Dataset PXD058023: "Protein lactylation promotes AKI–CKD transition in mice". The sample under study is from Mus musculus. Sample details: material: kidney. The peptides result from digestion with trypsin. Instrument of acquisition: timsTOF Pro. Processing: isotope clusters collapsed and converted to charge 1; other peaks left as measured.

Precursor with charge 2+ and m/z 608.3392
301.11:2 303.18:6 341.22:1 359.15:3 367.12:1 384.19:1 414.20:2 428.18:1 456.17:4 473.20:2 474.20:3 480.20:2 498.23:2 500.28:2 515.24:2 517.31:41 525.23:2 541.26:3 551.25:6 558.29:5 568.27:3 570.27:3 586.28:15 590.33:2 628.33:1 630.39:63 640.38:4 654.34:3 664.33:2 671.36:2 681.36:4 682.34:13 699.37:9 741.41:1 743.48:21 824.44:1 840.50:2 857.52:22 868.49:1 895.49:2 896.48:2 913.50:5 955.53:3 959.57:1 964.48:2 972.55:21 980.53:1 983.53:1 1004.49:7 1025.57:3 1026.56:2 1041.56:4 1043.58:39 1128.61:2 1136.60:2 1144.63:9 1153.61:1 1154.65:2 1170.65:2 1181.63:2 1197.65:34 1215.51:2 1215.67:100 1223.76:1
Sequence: ATADNLIK[hydroxyisobutyryl]QR [0.90]
Chemical formula: C51H90N16O18 | Theoretical neutral mass: 1214.6619 Da | Explained intensity: 79% | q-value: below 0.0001 | Protein: Enoyl-CoA delta isomerase 1, mitochondrial (Eci1, P42125) | Location: 248-257 | Precursor neutral mass: 1214.664 Da
Fragment matches:
301.11 2 int. ADN
303.18 6 y2
341.22 1 none
359.15 3 b4
367.12 1 none
384.19 1 none
414.20 2 none
428.18 1 none
456.17 4 b5-17
473.20 2 b5
474.20 3 none
480.20 2 none
498.23 2 none
500.28 2 y3-17
515.24 2 none
517.31 41 y3
525.23 2 none
541.26 3 none
551.25 6 none
558.29 5 a6
568.27 3 b6-18
570.27 3 none
586.28 15 b6
590.33 2 none
628.33 1 none
630.39 63 y4
640.38 4 none
654.34 3 none
664.33 2 none
671.36 2 none
681.36 4 b7-18
682.34 13 b7-17
699.37 9 b7
741.41 1 none
743.48 21 y5
824.44 1 none
840.50 2 y6-17
857.52 22 y6
868.49 1 none
895.49 2 b8-18
896.48 2 b8-17
913.50 5 b8
955.53 3 y7-17
959.57 1 none
964.48 2 none
972.55 21 y7
980.53 1 none
983.53 1 none
1004.49 7 none
1025.57 3 y8-18
1026.56 2 y8-17
1041.56 4 b9
1043.58 39 y8
1128.61 2 none
1136.60 2 none
1144.63 9 y9
1153.61 1 none
1154.65 2 none
1170.65 2 none
1181.63 2 none
1197.65 34 none
1215.51 2 none
1215.67 100 precursor
1223.76 1 none